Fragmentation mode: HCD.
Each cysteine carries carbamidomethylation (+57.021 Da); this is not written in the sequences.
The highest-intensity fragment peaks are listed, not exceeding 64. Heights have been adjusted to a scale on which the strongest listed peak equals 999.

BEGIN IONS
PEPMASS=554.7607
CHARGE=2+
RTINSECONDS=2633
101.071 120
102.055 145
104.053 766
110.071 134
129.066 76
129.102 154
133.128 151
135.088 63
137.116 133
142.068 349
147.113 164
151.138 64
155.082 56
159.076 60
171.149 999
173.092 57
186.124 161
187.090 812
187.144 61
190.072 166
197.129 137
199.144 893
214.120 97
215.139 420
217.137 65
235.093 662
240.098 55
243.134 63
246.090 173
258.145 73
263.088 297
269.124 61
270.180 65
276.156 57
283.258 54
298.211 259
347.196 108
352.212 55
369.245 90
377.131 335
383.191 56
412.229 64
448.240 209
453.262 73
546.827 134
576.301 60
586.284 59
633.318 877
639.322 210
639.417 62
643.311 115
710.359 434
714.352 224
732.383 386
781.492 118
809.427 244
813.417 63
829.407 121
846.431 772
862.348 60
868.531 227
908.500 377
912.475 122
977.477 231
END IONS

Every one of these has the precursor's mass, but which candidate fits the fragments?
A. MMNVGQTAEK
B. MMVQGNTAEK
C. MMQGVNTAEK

The answer is A. Matching the b and y ions to the spectrum gives 11 for A, 7 for B and 7 for C.

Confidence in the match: 99%
Explained peaks: 101.071 immonium Q | 102.055 immonium E | 104.053 immonium M | 129.102 y1-H2O | 147.113 y1 | 235.093 a2 | 258.145 y2-H2O | 263.088 b2 | 276.156 y2 | 347.196 y3 | 377.131 b3 | 448.240 y4 | 576.301 y5 | 633.318 y6 | 732.383 y7 | 829.407 y8-NH3 | 846.431 y8 | 977.477 y9